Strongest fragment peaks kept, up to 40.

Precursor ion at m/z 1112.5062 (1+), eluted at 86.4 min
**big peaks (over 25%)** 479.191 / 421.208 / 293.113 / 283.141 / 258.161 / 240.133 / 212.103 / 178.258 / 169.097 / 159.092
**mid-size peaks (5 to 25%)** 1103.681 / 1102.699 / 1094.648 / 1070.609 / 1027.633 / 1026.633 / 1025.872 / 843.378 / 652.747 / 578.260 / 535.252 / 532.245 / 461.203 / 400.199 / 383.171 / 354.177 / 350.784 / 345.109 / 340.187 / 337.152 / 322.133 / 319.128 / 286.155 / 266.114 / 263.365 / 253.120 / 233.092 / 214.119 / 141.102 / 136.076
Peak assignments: 253.120 y2; 421.208 y4; 535.252 y5; 293.113 b2; 479.191 b3; 578.260 b4; 240.133 internal-PAA; 283.141 internal-NPA; 354.177 internal-NPAA; 400.199 internal-WVN; 136.076 imm(Y); 159.092 imm(W)
Proposed sequence: YEWVNPAAY (confident)
Mods: none
Elemental formula: C54H69N11O15
Monoisotopic mass: 1111.4975 Da
Precursor mass error: +1.3 ppm
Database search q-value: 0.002
Species: Homo sapiens
Residues the ladder does not order: Y1-E2, P6-A7, A8-Y9

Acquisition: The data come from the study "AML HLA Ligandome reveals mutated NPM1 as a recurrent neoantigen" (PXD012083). Derived from Homo sapiens. Conditions of this sample: clinical group: acute myeloid leukemia; extract: HLA-bound peptides (immunoprecipitation). These peptides were analyzed without prior protease digestion. Peptide fragmentation: HCD.